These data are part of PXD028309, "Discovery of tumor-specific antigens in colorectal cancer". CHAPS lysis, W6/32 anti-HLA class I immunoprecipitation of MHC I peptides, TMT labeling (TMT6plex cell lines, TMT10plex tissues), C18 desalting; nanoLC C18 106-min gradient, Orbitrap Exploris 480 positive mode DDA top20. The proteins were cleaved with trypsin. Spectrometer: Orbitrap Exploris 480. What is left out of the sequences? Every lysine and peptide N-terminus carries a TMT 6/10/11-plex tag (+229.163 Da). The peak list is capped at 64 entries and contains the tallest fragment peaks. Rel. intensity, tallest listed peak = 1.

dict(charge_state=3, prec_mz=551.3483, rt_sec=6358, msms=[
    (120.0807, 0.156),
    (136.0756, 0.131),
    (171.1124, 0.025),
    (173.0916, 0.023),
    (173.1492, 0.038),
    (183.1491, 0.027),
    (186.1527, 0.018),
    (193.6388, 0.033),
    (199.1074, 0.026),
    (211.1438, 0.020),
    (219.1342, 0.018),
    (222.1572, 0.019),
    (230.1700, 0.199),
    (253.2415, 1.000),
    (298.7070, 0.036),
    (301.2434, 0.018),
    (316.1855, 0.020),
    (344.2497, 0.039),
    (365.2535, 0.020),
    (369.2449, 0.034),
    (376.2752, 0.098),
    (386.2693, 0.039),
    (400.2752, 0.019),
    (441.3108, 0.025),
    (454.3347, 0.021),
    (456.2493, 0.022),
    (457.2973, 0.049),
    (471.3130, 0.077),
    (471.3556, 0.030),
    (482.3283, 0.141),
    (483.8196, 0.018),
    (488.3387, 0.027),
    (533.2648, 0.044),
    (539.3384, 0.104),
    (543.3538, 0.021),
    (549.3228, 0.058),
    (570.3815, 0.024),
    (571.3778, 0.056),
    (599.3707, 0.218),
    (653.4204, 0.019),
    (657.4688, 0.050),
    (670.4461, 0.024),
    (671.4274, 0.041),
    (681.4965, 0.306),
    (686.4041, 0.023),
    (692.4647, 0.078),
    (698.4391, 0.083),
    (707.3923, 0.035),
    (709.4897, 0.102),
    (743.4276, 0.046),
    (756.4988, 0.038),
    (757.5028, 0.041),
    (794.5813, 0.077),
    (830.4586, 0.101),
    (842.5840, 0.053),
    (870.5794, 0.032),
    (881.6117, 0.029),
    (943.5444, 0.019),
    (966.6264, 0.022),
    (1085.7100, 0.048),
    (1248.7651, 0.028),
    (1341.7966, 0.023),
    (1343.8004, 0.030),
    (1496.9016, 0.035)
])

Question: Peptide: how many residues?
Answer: The peptide has 10 residues.

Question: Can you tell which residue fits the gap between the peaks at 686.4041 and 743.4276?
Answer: Peak-to-peak difference 57.0235; matches glycine (G), residue mass 57.0215.

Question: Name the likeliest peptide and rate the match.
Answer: RLPLISGFYK 99%

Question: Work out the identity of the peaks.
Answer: 376.2752: y1, 539.3384: y2, 686.4041: y3, 743.4276: y4, 830.4586: y5, 943.5444: y6, 386.2693: b1, 193.6388: b1 2+, 298.7070: b3 2+, 709.4897: b4, 966.6264: b7, 483.8196: b7 2+, 482.3283: b2-NH3, 692.4647: b4-NH3, 471.3556: a2, 681.4965: a4, 120.0807: imm F, 136.0756: imm Y, 230.1700: tag ion

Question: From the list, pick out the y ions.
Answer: y1, y2, y3, y4, y5 and y6.

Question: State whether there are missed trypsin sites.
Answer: 1 in total, after R1.